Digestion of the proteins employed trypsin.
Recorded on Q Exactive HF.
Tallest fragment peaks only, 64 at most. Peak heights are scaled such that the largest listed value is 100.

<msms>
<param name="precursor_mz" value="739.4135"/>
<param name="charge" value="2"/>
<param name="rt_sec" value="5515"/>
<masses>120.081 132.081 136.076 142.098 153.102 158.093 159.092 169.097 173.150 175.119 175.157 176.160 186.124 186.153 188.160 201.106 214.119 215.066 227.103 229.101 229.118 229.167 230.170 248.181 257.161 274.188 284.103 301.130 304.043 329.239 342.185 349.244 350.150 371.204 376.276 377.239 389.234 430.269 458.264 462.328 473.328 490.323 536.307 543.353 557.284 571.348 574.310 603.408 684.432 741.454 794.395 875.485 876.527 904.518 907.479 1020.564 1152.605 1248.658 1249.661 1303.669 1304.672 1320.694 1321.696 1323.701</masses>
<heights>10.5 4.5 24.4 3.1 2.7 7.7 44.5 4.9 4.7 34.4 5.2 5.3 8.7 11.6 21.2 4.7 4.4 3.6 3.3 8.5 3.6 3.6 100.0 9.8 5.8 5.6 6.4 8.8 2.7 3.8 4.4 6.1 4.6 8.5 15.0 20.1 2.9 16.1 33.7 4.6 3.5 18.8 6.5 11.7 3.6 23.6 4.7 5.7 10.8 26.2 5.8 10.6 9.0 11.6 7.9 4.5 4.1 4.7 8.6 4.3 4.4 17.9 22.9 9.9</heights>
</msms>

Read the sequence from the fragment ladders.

The precursor ion (m/z 739.4135, charge 2+) has a neutral mass of 1476.812 Da.

y ladder from the C-terminus, baseline water + proton = 19.018:
y1 175.119: +156.101 = R
y2 274.188: +99.069 = V
y4 574.310: +300.122 = a gap consistent with H + Y, or N + W
y6 794.395: +220.085 = a gap consistent with G + Y
y7 907.479: +113.084 = L/I
y8 1020.564: +113.085 = L/I
Mass difference, last y ion to MH+: 457.26 = a gap consistent with D + L/I, or E + V, or M + P, or N + N, after taking off the terminal +229.16

b ions in order from the N-terminus, measured from a proton (1.007):
b2 458.264: +457.257 = a gap consistent with D + L/I, or E + V, or M + P, or N + N, after taking off the terminal +229.16
b3 571.348: +113.084 = L/I
b4 684.432: +113.084 = L/I
b5 741.454: +57.022 = G
b6 904.518: +163.064 = Y

The steps fix [gap 457.257]LLGY[gap 300.122]VR, where a mass stands for residues that they leave open. Each L may be isoleucine.

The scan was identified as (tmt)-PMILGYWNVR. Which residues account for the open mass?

The gap of 457.257 is (tmt)-PM, calculated 457.256.
The gap of 300.122 is WN, calculated 300.122.
The peptide's calculated mass is 1476.811 Da.

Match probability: 99%
Ion assignments: 175.119 y1 +R | 274.188 y2 +V | 574.310 y4 +WN | 794.395 y6 +GY | 907.479 y7 +L | 1020.564 y8 +I | 458.264 b2 +(tmt)-PM | 571.348 b3 +I | 684.432 b4 +L | 741.454 b5 +G | 904.518 b6 +Y | 158.093 y1-NH3 | 257.161 y2-NH3 | 371.204 y3-NH3 | 557.284 y4-NH3 | 430.269 a2 | 543.353 a3 | 876.527 a6 | 186.124 internal NV-CO | 214.119 internal NV | 301.130 internal WN | 350.150 internal YW | 136.076 Imm-Y | 159.092 Imm-W | 230.170 intact tag